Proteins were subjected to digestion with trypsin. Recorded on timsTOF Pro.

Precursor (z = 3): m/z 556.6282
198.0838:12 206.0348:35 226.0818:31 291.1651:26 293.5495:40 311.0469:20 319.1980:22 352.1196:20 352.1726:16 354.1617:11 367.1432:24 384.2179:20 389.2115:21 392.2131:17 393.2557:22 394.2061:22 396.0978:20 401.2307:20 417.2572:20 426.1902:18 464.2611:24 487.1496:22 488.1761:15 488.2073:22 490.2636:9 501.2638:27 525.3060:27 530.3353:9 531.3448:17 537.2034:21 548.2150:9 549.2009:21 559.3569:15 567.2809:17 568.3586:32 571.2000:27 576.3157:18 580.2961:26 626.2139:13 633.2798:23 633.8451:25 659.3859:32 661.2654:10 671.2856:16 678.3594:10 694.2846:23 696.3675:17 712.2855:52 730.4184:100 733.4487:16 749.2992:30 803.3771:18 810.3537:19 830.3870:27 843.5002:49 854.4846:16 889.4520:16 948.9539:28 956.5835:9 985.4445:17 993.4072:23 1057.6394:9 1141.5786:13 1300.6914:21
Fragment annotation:
417.2572,y(3)
530.3353,y(4)
659.3859,y(5)
730.4184,y(6)
843.5002,y(7)
956.5835,y(8)
1057.6394,y(9)
712.2855,b(6)
694.2846,b(6)-H2O
Ranked matches:
1. FGYENTLIAEINKR (99%)
PTMs: none; Explained intensity: 21%; Backbone bonds with an ion: 7 of 13; Order not fixed by the main ion series: F1-N5, N12-R14